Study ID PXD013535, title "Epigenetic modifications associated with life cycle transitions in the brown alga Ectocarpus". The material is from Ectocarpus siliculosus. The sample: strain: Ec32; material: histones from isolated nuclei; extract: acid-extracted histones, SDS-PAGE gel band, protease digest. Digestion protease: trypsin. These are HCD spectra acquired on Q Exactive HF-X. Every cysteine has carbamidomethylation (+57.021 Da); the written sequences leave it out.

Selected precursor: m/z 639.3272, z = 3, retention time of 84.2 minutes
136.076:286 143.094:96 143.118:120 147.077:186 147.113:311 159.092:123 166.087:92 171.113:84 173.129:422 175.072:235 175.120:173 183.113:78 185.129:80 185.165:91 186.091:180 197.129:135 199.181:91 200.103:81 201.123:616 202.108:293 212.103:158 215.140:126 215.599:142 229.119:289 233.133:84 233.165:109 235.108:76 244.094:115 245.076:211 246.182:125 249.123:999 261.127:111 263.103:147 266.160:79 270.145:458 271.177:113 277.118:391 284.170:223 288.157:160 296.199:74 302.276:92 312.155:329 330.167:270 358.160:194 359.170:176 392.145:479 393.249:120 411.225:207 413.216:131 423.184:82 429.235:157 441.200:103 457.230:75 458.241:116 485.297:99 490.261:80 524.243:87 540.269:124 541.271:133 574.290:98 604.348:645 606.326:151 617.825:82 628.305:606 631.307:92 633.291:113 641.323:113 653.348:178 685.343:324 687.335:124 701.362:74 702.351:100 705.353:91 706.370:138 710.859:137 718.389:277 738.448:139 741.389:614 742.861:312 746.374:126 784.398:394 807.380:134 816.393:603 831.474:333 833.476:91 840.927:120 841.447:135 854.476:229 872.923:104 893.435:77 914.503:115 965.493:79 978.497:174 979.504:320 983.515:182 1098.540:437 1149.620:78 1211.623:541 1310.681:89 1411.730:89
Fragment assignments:
| m/z | ion |
|---|---|
| 147.11 | y1+ |
| 284.17 | y2+ |
| 413.22 | y3+ |
| 541.27 | y4+ |
| 628.31 | y5+ |
| 741.39 | y6+ |
| 854.48 | y7+ |
| 983.52 | y8+ |
| 1098.54 | y9+ |
| 1211.62 | y10+ |
| 606.33 | y10++ |
| 1310.68 | y11+ |
| 1411.73 | y12+ |
| 706.37 | y12++ |
| 277.12 | b2+ |
| 392.15 | b3+ |
| 705.35 | b6+ |
| 266.16 | y2-H2O+ |
| 524.24 | y4-NH3+ |
| 965.49 | y8-H2O+ |
| 687.34 | b6-H2O+ |
| 249.12 | a2+ |
| 312.16 | internal-DIT-H2O |
| 330.17 | internal-DIT |
| 358.16 | internal-EDI |
| 429.24 | internal-DITV |
| 457.23 | internal-VLDE |
Assignment: FEDITVLDEILSQEHK
Confidence: 99%
Mods: none; Chemical formula: C85H134N20O30; From protein: RRM domain-containing protein (Esi_0003_0286, D7FW71); Precursor neutral mass: 1914.960 Da; Order not shown by the fragments: F1-E2